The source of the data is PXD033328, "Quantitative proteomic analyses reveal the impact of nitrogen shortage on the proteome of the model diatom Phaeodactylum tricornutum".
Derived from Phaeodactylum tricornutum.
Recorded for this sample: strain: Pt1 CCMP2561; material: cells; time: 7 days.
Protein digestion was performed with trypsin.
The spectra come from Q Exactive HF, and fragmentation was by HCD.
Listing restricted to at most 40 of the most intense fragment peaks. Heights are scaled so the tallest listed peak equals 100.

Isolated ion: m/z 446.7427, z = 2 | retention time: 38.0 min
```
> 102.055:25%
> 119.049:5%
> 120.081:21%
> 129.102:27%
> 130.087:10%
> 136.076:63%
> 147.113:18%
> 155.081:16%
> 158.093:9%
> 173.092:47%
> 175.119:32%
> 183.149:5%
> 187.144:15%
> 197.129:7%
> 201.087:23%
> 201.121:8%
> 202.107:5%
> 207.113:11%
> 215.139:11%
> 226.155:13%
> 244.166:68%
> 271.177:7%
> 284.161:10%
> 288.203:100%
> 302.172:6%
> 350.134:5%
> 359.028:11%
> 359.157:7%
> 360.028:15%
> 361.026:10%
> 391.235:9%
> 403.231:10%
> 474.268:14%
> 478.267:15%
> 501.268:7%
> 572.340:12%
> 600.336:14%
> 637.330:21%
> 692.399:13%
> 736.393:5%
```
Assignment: AETLSFPK
Est. probability: 99%
Modified residues: none
Molecular formula: C41H65N9O13
Monoisotopic mass: 891.4702 Da
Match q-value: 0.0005
Taxon: Phaeodactylum tricornutum
Neutral mass: 891.471 Da
Order not fixed by the main ion series: A1-E2, T3-L4
Fragment assignments: 102.055 imm(E), 120.081 imm(F), 129.102 y1-H2O, 130.087 y1-NH3, 147.113 y1, 173.092 a2, 201.087 b2, 226.155 y2-H2O, 244.166 y2, 284.161 internal-TLS-H2O, 302.172 internal-TLS, 391.235 y3, 478.267 y4, 692.399 y6
Likely co-fragmented peptide: KLDSGVVYADIR, 3+, precursor 445.92. Ions: 175.119 y1, 288.203 y2, 403.231 y3, 474.268 y4, 501.268 b5, 600.336 b6, 637.330 y5